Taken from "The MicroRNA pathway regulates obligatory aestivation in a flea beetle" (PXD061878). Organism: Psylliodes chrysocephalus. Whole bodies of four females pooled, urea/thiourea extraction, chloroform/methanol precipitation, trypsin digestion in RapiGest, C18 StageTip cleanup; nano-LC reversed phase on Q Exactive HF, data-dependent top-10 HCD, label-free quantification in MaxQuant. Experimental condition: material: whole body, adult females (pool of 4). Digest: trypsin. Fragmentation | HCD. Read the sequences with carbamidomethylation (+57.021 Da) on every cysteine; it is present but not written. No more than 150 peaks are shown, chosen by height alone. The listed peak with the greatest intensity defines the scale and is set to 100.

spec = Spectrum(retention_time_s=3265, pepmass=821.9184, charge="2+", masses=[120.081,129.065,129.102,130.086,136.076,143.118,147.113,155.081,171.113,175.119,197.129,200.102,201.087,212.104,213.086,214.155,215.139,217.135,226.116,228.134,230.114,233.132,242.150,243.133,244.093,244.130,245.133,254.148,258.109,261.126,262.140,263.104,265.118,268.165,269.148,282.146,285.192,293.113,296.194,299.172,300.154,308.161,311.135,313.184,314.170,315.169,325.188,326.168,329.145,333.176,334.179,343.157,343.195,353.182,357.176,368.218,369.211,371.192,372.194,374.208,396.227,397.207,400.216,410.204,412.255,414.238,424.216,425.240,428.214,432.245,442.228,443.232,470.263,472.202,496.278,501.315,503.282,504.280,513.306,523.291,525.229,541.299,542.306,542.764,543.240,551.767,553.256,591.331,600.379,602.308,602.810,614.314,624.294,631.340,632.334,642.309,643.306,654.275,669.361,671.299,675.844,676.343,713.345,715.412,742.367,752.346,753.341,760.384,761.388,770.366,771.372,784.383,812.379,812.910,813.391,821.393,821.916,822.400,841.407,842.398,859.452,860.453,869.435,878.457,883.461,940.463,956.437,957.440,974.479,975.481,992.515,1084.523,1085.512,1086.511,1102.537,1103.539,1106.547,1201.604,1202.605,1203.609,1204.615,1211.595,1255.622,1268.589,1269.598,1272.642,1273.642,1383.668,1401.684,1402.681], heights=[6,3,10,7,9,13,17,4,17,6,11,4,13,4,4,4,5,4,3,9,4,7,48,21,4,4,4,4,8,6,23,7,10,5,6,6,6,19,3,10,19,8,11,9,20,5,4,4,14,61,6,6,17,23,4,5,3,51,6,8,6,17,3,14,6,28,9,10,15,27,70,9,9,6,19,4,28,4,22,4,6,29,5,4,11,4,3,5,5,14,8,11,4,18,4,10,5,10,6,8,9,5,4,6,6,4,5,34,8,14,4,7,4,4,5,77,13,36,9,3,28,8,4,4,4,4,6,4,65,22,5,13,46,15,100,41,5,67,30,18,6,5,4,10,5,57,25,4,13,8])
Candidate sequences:
#1 AGLEAVQDVEQAVADK, probability 99%
Modifications: none; Molecular formula: C69H115N19O27; Mass error: +0.8 ppm; Share of listed intensity explained: 70%; Bond coverage: 14 of 15; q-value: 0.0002; From protein: Titin (PSYICH_LOCUS13344, A0A9P0D1M7); Residues the ladder does not order: A1-G2
Fragment ions: y1 +K (147.113), y2 +D (262.140), y3 +A (333.176), y4 +V (432.245), y5 +A (503.282), y6 +Q (631.340), y7 +E (760.384), y8 +V (859.452), y9 +D (974.479), y10 +Q (1102.537), y10 2+ (551.767), y11 +V (1201.604), y12 +A (1272.642), y13 +E (1401.684), b2 +AG (129.065), b3 +L (242.150), b4 +E (371.192), b5 +A (442.228), b6 +V (541.299), b7 +Q (669.361), b8 +D (784.383), b12 (1211.595), y1-H2O (129.102), y1-NH3 (130.086), y2-H2O (244.130), y3-H2O (315.169), y4-H2O (414.238), y6-NH3 (614.314), y7-H2O (742.367), y10-H2O (1084.523), y10-NH3 (1085.512), y10-H2O 2+ (542.764), y12-NH3 (1255.622), y13-H2O (1383.668), b4-H2O (353.182), b5-H2O (424.216), b6-H2O (523.291), a3 (214.155), a4 (343.195), a6 (513.306), parent-H2O 2+ (812.910), parent 2+ (821.916), internal-GL-CO (143.118), internal-GL (171.113), internal-QA (200.102), internal-EA (201.087), internal-LE-CO (215.139), internal-VQ (228.134), internal-EQ-CO (230.114), internal-LE (243.133), internal-QD (244.093), internal-EQ (258.109), internal-GLE-H2O (282.146), internal-AVQ (299.172), internal-GLE (300.154), internal-EQA-H2O (311.135), internal-LEA (314.170), internal-EQA (329.145), internal-VEQ (357.176), internal-EAVQ (428.214), internal-QDVE (472.202), y3 isotope (334.179), b4 isotope (372.194), b5 isotope (443.232), b6 isotope (542.306), y7 isotope (761.388), y8 isotope (860.453), y9 isotope (975.481), y10-NH3 isotope (1086.511), y10 isotope (1103.539), y11 isotope (1202.605), y11 2nd isotope (1203.609), y11 3rd isotope (1204.615), y12 isotope (1273.642), y13 isotope (1402.681)